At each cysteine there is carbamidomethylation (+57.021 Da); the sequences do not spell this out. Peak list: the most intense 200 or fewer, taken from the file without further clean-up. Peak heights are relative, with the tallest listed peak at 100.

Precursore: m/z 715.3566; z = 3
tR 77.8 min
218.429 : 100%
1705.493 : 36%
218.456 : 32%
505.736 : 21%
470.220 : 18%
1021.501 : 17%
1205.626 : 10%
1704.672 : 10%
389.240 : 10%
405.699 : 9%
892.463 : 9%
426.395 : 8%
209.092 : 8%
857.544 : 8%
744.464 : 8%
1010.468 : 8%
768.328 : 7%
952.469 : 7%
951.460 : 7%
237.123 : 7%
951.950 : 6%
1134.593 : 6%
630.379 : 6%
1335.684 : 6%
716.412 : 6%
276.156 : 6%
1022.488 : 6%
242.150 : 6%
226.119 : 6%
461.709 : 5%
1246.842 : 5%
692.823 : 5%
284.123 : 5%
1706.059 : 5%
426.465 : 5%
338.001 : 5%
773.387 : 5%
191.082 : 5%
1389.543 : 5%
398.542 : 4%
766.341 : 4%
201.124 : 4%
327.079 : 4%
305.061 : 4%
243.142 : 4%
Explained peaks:
226.119 b2-NH3
243.142 b2
276.156 y2
284.123 internal PDA
389.240 y3
405.699 b7²⁺
461.709 b8-NH3²⁺
470.220 b8²⁺
505.736 b9²⁺
630.379 y5
892.463 y7
951.460 y16²⁺
1010.468 b9
1021.501 y8
1134.593 y9
1205.626 y10
Putative IDs:
1) KNPDAFHEAIEMMLQLEK - 99%
Mods: none | Molecular formula: C94H150N24O29S2 | Calculated monoisotopic mass: 2143.0442 Da | Intensity explained: 31% | Protein: GH11341p (Rpn5, Q9V3Z4) | Organism: Drosophila melanogaster | Observed mass: 2143.048 Da | Stretches of unproven order: K1-N2, P3-H7, L14-Q15, E17-K18

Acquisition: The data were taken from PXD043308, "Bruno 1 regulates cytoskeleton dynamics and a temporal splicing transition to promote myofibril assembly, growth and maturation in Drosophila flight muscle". Taxonomy: Drosophila melanogaster. Sample conditions: material: flight muscle. Proteolysis was carried out with trypsin. Instrument: Q Exactive HF, HCD.